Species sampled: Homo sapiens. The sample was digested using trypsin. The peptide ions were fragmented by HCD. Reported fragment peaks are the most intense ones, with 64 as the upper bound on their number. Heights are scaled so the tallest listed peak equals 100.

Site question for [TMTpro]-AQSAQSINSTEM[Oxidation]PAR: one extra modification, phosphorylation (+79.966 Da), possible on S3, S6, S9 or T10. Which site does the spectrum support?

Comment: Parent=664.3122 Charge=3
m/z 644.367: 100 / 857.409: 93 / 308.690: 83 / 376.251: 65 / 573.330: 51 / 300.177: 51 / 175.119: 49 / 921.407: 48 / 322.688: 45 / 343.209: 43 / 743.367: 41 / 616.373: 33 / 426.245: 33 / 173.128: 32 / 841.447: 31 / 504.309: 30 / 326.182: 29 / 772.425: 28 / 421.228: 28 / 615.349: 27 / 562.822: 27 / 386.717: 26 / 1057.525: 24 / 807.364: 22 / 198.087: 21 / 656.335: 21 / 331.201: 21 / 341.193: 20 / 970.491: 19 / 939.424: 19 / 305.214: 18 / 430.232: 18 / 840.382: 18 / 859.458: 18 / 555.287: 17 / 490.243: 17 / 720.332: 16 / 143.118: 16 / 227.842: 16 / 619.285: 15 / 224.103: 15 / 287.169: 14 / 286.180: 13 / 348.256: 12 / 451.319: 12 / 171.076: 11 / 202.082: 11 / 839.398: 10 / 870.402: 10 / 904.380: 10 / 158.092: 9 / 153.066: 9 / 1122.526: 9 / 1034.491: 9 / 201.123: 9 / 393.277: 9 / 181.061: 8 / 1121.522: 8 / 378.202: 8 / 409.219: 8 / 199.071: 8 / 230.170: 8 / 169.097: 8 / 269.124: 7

S3, not S6, is consistent with b5 at 870.402 and y10 at 1121.522. Modification at S3 explains y7 at 807.364, b5 at 870.402 and y8 at 921.407; modification at S9 does not. When tested against y6 at 720.332, y7 at 807.364 and y8 at 921.407, the placement at S3 holds and the placement at T10 does not. Answer: S3 ([TMTpro]-AQS[Phospho]AQSINSTEM[Oxidation]PAR).

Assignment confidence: 99%
Peak assignments:
  644.367 b4-H3PO4
  857.409 y8-CH4SO
  376.251 b1
  573.330 b3-H3PO4
  175.119 y1
  921.407 y8
  343.209 y3
  743.367 y7-CH4SO
  426.245 y4-CH4SO
  504.309 b2
  326.182 y3-NH3
  772.425 b5-H3PO4
  1057.525 y10-CH4SO
  807.364 y7
  656.335 y6-CH4SO
  970.491 y9-CH4SO
  939.424 b6-H2O
  305.214 whole tag
  859.458 b6-H3PO4
  555.287 y5-CH4SO
  490.243 y4
  720.332 y6
  619.285 y5
  348.256 a1
  870.402 b5
  904.380 y8-NH3
  158.092 y1-NH3
  1122.526 y10 isotope
  1034.491 y9
  1121.522 y10